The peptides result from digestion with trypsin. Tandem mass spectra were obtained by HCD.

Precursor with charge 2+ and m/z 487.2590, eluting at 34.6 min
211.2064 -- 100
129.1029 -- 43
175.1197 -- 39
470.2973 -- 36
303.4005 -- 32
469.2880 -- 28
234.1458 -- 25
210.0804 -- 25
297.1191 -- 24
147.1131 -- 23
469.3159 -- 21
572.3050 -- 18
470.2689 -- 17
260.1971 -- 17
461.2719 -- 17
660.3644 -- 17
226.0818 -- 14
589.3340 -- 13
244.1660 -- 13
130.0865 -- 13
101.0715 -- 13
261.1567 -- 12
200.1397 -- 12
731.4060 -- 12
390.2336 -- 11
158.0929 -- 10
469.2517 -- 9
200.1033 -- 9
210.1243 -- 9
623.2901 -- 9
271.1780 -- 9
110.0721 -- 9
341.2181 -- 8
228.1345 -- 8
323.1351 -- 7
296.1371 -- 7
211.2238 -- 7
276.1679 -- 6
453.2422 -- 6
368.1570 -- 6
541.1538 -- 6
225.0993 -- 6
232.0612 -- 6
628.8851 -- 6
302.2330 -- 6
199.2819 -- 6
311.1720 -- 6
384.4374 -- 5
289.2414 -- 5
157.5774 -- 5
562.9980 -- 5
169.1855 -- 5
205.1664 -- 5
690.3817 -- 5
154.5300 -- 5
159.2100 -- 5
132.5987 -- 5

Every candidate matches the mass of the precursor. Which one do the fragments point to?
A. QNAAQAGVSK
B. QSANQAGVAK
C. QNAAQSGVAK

A

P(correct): 0.99
Annotation:
147.1131: y1 +K
234.1458: y2 +S
390.2336: y4 +GV
461.2719: y5 +A
589.3340: y6 +Q
660.3644: y7 +A
731.4060: y8 +A
129.1029: y1-H2O
130.0865: y1-NH3
572.3050: y6-NH3
225.0993: b2-H2O
226.0818: b2-NH3
296.1371: b3-H2O
297.1191: b3-NH3
368.1570: b4-NH3
623.2901: b7-H2O
101.0715: a1
228.1345: internal-AGV